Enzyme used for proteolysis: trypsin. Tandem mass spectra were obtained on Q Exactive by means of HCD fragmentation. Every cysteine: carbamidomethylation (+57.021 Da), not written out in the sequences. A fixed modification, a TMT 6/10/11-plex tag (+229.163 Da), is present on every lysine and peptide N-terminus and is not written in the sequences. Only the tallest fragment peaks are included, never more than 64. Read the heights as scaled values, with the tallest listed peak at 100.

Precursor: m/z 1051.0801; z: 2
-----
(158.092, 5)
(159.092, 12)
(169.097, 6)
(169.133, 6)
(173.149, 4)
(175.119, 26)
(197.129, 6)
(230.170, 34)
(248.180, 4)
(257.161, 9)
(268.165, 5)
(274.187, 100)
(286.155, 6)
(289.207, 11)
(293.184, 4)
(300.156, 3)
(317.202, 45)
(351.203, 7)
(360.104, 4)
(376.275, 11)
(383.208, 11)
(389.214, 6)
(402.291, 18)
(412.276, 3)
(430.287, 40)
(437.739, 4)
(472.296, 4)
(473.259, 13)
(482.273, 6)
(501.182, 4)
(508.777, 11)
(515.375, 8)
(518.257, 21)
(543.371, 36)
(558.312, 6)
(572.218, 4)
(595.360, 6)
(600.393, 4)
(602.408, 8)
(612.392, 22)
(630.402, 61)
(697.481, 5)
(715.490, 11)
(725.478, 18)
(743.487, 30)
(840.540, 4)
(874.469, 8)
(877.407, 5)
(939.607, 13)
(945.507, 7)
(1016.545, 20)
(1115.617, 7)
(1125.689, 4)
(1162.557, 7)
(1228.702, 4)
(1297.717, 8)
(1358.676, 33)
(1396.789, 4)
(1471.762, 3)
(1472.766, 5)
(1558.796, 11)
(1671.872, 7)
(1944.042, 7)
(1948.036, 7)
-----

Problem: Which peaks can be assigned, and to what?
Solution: 175.119 (y1), 274.187 (y2), 389.214 (y3), 518.257 (y4), 877.407 (y7), 1162.557 (y9), 1358.676 (y11), 1471.762 (y12), 1558.796 (y13), 1671.872 (y14), 317.202 (b1), 430.287 (b2), 543.371 (b3), 630.402 (b4), 743.487 (b5), 840.540 (b6), 939.607 (b7), 1125.689 (b8), 158.092 (y1-NH3), 257.161 (y2-NH3), 412.276 (b2-H2O), 612.392 (b4-H2O), 725.478 (b5-H2O), 289.207 (a1), 402.291 (a2), 515.375 (a3), 602.408 (a4), 715.490 (a5), 169.133 (int PV-CO), 197.129 (int PV), 286.155 (int VW), 360.104 (int DED), 383.208 (int PVW), 482.273 (int PVWV), 595.360 (int PVWVL), 159.092 (imm(W)), 230.170 (whole tag), 1472.766 (y12 M+1)

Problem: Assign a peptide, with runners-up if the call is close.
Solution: SLLSLPVWVLMDEDVR (confidence 99%)

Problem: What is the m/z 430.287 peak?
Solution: The annotation at m/z 430.287 is b2, which stands for the first 2 residues (SL), charge 1+.

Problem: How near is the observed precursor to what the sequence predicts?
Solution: Error in ppm: -1.7 (calculated m/z 1051.0819).

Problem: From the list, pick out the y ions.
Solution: y1, y2, y3, y4, y7, y9, y11, y12, y13 and y14.